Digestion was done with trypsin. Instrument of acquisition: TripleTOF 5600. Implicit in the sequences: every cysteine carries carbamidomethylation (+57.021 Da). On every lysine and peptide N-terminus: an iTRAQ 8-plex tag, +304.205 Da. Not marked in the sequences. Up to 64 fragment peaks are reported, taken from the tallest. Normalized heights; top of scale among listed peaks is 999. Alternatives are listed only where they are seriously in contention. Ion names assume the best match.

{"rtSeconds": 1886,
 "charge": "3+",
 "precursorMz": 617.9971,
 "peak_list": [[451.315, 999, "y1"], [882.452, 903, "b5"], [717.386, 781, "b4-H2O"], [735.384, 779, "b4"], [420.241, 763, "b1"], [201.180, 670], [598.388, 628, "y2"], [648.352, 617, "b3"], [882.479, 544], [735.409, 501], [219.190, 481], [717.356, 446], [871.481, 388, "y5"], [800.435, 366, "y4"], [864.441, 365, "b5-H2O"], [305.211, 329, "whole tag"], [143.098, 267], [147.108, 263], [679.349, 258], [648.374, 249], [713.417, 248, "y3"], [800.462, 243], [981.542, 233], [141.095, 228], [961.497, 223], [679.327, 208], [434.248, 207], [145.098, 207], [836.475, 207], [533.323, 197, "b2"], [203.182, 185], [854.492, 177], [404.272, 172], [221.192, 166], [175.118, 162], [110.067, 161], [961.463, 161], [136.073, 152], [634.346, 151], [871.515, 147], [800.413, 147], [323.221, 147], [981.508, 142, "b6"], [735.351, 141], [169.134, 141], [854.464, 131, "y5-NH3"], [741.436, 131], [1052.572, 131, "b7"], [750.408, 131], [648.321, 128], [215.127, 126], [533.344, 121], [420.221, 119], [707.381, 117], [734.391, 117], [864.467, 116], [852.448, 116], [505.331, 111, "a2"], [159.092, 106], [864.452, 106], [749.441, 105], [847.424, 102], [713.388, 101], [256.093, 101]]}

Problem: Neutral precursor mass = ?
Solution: Computed: 1850.969 Da. Method: (m/z − 1.00728) × 3.

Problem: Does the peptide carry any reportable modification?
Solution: No modifications to list.

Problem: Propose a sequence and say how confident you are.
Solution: DIDSFVASDFK, 0.99

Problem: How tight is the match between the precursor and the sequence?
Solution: We calculate m/z 618.0031, so the error is -9.8 ppm.

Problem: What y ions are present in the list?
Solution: y1, y2, y3, y4 and y5.